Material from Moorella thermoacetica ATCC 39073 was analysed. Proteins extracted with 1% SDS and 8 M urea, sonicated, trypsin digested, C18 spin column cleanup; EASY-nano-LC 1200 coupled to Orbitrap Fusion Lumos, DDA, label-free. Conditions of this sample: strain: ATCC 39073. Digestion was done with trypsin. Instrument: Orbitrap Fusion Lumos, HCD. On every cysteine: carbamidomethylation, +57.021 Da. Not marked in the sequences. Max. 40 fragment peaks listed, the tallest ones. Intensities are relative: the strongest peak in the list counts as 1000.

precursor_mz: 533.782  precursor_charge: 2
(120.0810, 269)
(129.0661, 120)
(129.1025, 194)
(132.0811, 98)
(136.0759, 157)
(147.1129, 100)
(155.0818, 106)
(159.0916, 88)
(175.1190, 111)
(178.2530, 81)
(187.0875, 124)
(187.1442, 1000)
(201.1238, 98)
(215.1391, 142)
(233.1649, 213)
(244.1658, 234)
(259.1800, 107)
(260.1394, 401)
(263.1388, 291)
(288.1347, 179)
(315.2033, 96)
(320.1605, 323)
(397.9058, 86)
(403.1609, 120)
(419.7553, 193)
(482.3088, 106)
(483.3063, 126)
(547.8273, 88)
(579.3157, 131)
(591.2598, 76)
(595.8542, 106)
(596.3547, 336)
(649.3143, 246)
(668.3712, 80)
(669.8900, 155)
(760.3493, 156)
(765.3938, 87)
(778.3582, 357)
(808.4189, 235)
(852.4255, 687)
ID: TISWTYAPK
Posterior probability: 0.99
Next best: none found
Calculated mass: 1065.5495 Da | Intensity explained: 37% | Bonds covered: 6 of 8 | Order not shown by the fragments: T1-I2, T5-Y6
Fragment annotation:
| m/z | ion |
|---|---|
| 129.10 | y1-H2O+ |
| 136.08 | imm. Y |
| 147.11 | y1+ |
| 159.09 | imm. W |
| 187.14 | a2+ |
| 215.14 | b2+ |
| 244.17 | y2+ |
| 315.20 | y3+ |
| 579.32 | y5+ |
| 765.39 | y6+ |
| 852.43 | y7+ |